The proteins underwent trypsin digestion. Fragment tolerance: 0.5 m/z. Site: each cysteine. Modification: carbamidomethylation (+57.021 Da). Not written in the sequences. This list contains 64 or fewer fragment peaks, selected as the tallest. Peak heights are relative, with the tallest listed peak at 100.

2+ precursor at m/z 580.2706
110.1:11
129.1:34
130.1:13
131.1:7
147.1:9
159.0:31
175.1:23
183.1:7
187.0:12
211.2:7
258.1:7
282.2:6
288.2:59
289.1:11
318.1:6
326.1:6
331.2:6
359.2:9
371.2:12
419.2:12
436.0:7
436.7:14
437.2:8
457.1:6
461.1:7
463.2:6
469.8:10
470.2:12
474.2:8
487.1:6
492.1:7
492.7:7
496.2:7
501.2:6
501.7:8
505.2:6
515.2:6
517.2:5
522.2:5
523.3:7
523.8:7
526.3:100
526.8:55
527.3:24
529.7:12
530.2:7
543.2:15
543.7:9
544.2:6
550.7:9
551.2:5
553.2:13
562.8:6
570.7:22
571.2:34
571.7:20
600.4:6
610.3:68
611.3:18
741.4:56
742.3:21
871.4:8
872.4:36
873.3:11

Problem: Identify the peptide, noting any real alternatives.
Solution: TGEMMGGHAIR - secure, 99%

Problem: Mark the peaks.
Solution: 610.3 = y6; 288.2 = y2; 741.4 = y7; 872.4 = y8; 571.2 = parent-H2O^2+; 159.0 = b2; 175.1 = y1; 742.3 = y7 isotope; 611.3 = y6 isotope; 436.7 = y8^2+ or b9^2+; 553.2 = y5; 529.7 = y10^2+; 371.2 = y7^2+; 419.2 = b4; 873.3 = y8 isotope; 110.1 = immonium H; 359.2 = y3; 496.2 = y4; 501.2 = y9^2+; 522.2 = a5

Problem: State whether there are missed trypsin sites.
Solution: Missed sites: 0.